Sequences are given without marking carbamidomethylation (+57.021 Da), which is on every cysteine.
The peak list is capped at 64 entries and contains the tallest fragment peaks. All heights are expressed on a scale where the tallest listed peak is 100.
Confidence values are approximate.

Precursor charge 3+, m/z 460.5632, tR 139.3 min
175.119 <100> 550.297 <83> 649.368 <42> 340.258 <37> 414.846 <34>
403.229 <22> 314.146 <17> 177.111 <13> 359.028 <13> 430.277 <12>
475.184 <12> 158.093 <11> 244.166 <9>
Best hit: NAQSMAQVFLDR
Assignment confidence: 60%
Close rivals: NAQAM[Oxidation]AQVFIDR (confidence 30%)
More than one peptide fits the precursor and some of the fragments.
Annotated peaks for the first candidate:
175.119 <100> [y1] 550.297 <83> [y4] 649.368 <42> [y5] 340.258 <37> [?] 414.846 <34> [?]
403.229 <22> [y3] 314.146 <17> [b3] 177.111 <13> [?] 359.028 <13> [?] 430.277 <12> [?]
475.184 <12> [?] 158.093 <11> [a2] 244.166 <9> [?]

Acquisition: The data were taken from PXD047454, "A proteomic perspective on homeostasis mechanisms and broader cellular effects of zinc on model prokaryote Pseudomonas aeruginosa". This sample is of Pseudomonas aeruginosa PAO1 origin. The sample: material: cells; medium: M9 minimal medium; time: 16 h (mid-log phase). The protease used was trypsin. Analysis was carried out on Q Exactive.